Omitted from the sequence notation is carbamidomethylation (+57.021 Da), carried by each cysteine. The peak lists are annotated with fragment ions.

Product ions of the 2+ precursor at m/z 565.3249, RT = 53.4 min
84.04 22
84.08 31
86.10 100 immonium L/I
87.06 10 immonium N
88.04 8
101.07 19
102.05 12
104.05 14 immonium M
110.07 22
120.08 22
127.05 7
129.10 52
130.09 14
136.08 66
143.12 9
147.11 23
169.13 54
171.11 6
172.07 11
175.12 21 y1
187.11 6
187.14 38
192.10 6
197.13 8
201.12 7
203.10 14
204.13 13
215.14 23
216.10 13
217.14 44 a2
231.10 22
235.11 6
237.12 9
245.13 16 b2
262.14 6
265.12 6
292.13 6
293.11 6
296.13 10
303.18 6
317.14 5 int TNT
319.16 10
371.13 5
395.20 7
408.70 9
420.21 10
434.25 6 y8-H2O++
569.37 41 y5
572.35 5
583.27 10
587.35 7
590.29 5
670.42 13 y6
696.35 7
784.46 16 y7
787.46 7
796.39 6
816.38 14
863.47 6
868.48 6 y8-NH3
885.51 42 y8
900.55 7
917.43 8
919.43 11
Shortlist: {"LMTNTPVVVR": "99%"}
Modified residues: none | Monoisotopic mass: 1128.6325 Da | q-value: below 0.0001 | Neutral mass: 1128.635 Da | Residues the ladder does not order: L1-M2, P6-V9

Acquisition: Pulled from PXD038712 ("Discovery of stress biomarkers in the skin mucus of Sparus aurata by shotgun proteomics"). Sample species: Sparus aurata. Experimental condition: material: skin mucus; treatment: hypoxia. Proteolytic enzyme: trypsin. Instrument of acquisition: Q Exactive.